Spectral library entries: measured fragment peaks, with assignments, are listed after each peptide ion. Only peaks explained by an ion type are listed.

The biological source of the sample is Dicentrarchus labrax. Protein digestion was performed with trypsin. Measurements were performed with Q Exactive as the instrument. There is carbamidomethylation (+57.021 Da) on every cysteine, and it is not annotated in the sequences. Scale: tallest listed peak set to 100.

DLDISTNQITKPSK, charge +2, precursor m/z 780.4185
129.102:68 (y1-H2O)
147.113:20 (y1)
185.092:8 (int(PS))
201.124:96 (a2)
212.140:9 (int(TK-H2O))
229.118:57 (b2)
230.150:32 (int(TK))
234.145:14 (y2)
243.109:18 (int(NQ))
331.197:85 (y3)
344.145:100 (b3)
429.234:9 (a4)
431.187:11 (int(STNQ))
457.233:8 (b4)
459.292:20 (y4)
544.266:11 (b5)
552.306:10 (y10++)
560.340:19 (y5)
608.848:9 (y11++)
609.344:12 (y11++ iso1)
666.363:9 (y12++)
673.426:10 (y6)
771.910:13 (p-NH3++)
915.527:22 (y8)
1016.572:14 (y9)
1103.602:47 (y10)
1331.715:13 (y12)
Probability: 99%

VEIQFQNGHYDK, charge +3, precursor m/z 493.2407
102.055:23 (imm. E)
110.072:49 (imm. H)
120.081:51 (imm. F)
129.102:42 (y1-H2O)
130.086:17 (y1-NH3)
136.076:11 (imm. Y)
147.112:38 (y1)
201.123:100 (a2)
229.118:81 (b2)
262.139:14 (y2)
425.202:20 (y3)
560.249:12 (y9-NH3++)
562.260:11 (y4)
619.282:19 (y5)
733.324:31 (y6)
844.357:19 (y7-NH3)
991.432:12 (y8-NH3)
1008.448:35 (y8)
Probability: 99%

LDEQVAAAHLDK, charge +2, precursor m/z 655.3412
101.071:24 (imm. Q)
102.055:19 (imm. E)
110.072:18 (imm. H)
129.102:17 (y1-H2O)
130.086:14 (y1-NH3)
147.113:21 (y1)
201.123:62 (a2)
211.108:30 (b2-H2O)
229.119:59 (b2)
240.097:19 (int(EQ-H2O))
245.076:19 (int(DE))
258.108:20 (int(EQ))
262.139:25 (y2)
340.150:38 (b3-H2O)
358.161:44 (b3)
373.136:22 (int(DEQ))
375.224:25 (y3)
486.221:20 (b4)
512.281:20 (y4)
583.317:30 (y5)
725.393:100 (y7)
824.459:45 (y8)
Probability: 99%